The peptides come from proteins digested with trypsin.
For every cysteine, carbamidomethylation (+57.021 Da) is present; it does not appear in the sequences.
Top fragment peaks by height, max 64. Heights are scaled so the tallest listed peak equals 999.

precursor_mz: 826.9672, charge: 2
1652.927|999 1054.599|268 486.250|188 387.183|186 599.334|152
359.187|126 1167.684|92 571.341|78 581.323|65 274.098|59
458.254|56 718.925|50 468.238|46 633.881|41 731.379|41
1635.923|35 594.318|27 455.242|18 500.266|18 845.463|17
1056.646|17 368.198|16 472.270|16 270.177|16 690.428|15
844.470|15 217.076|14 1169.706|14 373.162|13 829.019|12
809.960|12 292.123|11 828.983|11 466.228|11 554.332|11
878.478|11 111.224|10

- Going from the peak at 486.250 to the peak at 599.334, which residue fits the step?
  Observed 113.084, residue mass 113.084, matched to leucine or isoleucine (L/I).

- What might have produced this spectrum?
  TDGIVLPILHLNGYK [near certain, 99%]

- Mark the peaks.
  270.18: int(GIV), 274.10: b3, 359.19: a4, 387.18: b4, 458.25: a5, 468.24: b5-H2O, 486.25: b5, 571.34: a6, 581.32: b6-H2O, 594.32: y5, 599.33: b6, 633.88: y11^2+, 690.43: y12^2+, 718.93: y13^2+, 731.38: y6, 844.47: y7, 1054.60: y9, 1167.68: y10, 1652.93: prec